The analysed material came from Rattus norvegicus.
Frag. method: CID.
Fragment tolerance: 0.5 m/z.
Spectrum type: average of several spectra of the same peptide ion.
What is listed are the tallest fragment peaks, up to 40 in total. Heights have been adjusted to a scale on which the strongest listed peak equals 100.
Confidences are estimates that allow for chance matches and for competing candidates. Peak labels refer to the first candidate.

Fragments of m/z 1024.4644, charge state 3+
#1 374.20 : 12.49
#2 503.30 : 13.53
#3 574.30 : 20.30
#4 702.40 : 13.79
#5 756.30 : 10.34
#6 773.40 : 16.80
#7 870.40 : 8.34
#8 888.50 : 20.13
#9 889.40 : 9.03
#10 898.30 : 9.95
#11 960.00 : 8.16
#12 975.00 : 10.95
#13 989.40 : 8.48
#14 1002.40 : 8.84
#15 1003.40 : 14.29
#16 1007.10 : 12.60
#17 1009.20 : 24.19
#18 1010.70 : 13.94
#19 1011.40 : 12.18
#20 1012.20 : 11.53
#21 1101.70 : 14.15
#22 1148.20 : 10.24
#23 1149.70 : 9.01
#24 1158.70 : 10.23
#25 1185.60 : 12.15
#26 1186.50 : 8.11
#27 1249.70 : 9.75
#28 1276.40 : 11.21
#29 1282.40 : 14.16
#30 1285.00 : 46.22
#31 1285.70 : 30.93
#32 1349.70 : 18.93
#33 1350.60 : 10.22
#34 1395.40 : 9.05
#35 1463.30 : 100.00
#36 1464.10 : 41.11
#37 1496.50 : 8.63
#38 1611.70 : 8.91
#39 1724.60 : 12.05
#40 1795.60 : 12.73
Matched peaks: [(374.20, "y3"), (503.30, "y4"), (574.30, "y5"), (702.40, "y6"), (773.40, "y7"), (888.50, "y8"), (960.00, "y17(2+)"), (1101.70, "y19(2+)"), (1158.70, "y20(2+)"), (756.30, "b7"), (1282.40, "b11"), (1496.50, "b13"), (1611.70, "b14"), (1724.60, "b15"), (898.30, "b16(2+)"), (1185.60, "b21(2+)"), (1249.70, "b22(2+)"), (1285.00, "b23(2+)"), (1349.70, "b24(2+)"), (1463.30, "b26(2+)"), (1002.40, "y9-17"), (870.40, "b8 or y8-18"), (1149.70, "y20-18(2+) or b20(2+)"), (889.40, "y8 M+1")]
Ranking: {"STPDPEENPWELTDLAQEMDAQAENIK": 0.99}
Monoisotopic mass: 3070.3713 Da; Bonds covered: 15 of 26; From protein: Utrophin (Utrn, G3V7L1); Organism: Rattus norvegicus; Stretches of unproven order: S1-E7, P9-W10, L12-T13, Q17-M19, N25-I26